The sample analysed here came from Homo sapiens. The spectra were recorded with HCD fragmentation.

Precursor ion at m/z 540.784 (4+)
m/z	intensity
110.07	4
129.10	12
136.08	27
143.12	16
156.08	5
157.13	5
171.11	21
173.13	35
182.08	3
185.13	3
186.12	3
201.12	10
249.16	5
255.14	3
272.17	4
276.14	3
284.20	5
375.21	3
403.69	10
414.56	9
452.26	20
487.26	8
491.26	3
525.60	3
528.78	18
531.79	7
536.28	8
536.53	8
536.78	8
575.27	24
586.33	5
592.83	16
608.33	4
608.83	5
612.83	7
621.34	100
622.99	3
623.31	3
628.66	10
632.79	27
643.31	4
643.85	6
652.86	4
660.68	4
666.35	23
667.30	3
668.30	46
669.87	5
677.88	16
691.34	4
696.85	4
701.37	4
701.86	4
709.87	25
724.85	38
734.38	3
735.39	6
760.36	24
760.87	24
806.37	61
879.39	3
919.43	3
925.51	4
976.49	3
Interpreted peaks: y2 +PR at 272.17; y4 +SQ at 487.26; y5 +V at 586.33; y9²⁺ at 528.78; y10²⁺ +K at 592.83; y11²⁺ +G at 621.34; y11³⁺ at 414.56; y12²⁺ +I at 677.88; y12³⁺ at 452.26; y13²⁺ +D at 735.39; y16³⁺ +REE at 628.66; y17³⁺ +L at 666.35; b5 at 691.34; b6 +D at 806.37; b6²⁺ at 403.69; b13³⁺ at 525.60; y2-NH3 at 255.14; y11-NH3²⁺ at 612.83; a2 at 249.16; precursor-H2O⁴⁺ at 536.28; precursor-NH3⁴⁺ at 536.53; int. IG-CO at 143.12; int. IG at 171.11; int. GK at 186.12; imm. Y at 136.08; precursor-NH3⁴⁺+i at 536.78
Ranked matches:
1. YLREEDIGKNRAEVSQPR, high
Mods: none
Formula: C91H150N30O31
Calculated mass: 2159.1083 Da
Explained intensity: 53%
Backbone bonds with an ion: 10 of 17
Protein: Ubiquitin-like modifier-activating enzyme 1 (UBA1, P22314)
Species: Homo sapiens
Measured neutral mass: 2159.107 Da